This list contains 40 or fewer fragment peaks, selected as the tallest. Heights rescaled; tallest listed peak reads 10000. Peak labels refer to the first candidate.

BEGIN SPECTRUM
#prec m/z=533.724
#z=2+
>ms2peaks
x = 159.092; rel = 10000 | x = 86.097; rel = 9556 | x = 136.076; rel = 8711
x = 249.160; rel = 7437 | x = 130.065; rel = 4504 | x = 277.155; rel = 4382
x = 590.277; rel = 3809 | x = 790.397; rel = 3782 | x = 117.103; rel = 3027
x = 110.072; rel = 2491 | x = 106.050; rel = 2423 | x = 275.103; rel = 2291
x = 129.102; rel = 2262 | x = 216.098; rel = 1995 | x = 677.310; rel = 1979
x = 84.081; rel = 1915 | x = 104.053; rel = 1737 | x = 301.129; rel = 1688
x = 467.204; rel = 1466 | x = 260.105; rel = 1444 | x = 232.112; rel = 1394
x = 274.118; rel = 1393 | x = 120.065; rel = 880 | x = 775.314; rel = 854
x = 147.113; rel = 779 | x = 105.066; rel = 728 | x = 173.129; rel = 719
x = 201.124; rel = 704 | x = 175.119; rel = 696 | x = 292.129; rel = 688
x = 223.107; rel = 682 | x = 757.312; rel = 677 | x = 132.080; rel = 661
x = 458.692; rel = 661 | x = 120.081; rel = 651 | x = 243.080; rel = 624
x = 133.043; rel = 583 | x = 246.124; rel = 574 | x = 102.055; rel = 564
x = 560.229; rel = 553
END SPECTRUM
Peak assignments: 106.050 y1, 292.129 y2, 260.105 b2, 560.229 b4, 775.314 b6, 274.118 y2-H2O, 757.312 b6-H2O, 232.112 a2, 110.072 immonium H, 133.043 immonium C(cam), 136.076 immonium Y, 159.092 immonium W
First choice: VC[+57.0215]YHTNWS
How sure: 0.65
Precursor neutral mass: 1065.433 Da

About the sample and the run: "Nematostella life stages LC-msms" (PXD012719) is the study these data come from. Species sampled: Nematostella vectensis. Enzymatic digestion was performed using trypsin. Instrument: Q Exactive. The peak lists were processed by MaxQuant, which moves fragments of known charge to their 1+ m/z.